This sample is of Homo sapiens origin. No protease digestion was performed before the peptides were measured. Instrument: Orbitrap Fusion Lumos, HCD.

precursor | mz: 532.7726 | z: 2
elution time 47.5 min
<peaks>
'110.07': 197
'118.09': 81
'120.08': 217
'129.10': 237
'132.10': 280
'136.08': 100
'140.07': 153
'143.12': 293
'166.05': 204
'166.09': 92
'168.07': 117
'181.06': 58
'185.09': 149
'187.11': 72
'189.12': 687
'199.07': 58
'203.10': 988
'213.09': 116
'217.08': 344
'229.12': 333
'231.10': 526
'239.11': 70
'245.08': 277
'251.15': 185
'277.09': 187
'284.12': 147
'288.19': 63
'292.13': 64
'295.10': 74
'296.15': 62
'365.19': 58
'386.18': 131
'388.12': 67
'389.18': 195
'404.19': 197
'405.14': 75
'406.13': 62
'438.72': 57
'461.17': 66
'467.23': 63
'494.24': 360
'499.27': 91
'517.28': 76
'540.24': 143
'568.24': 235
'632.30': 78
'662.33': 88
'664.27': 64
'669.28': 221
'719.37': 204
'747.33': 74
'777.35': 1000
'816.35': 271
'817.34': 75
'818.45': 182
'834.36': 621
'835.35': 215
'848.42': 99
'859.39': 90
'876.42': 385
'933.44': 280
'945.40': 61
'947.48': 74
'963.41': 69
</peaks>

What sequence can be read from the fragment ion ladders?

Taking the precursor at m/z 532.7726 with its charge of 2+, we get a neutral mass of 1063.531 Da.

The y ions, taken from the C-terminus, build up from water plus a proton (19.018):
y1 132.10: +113.08 = L/I
y2 189.12: +57.02 = G
y3 288.19: +99.07 = V
Whole peptide (MH+) minus the last y ion: 776.35 = a gap, not read here

b-ion ladder, read starting at the N-terminus, from a single proton (1.007):
b2 251.15: +250.14 = possibly H + L/I
b3 365.19: +114.04 = N
b4 494.24: +129.05 = E
b6 662.33: +168.09 = possibly A + P
b7 777.35: +115.02 = D
b8 876.42: +99.07 = V
b9 933.44: +57.02 = G
Difference between MH+ less water and the last b ion: 113.09 = L/I

These singly charged ions give only part of the sequence: <250.14>NE<168.09>DVGL. L stands for leucine or isoleucine, which have the same mass.

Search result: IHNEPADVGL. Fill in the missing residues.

Gap 250.14 -> IH (250.143)
Gap 168.09 -> PA (168.090)
Peptide mass: 1063.530 Da (calculated).

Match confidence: almost certain, 99%
Fragment assignments:
ion	m/z
Imm-H	110.07
y1	132.10
y2	189.12
b2	251.15
internal PAD	284.12
y3	288.19
b5^2	296.15
b3	365.19
b7^2	389.18
b8^2	438.72
b9^2	467.23
b4	494.24
b6	662.33
b7	777.35
a8	848.42
b8-NH3	859.39
b8	876.42
b9	933.44
Apparently also in the isolation window: TESDDLHTF [z=2] - y1 166.09, b2 231.10, y3 404.19, y4 517.28, y5 632.30, y6 747.33, y7 834.36, y8 963.41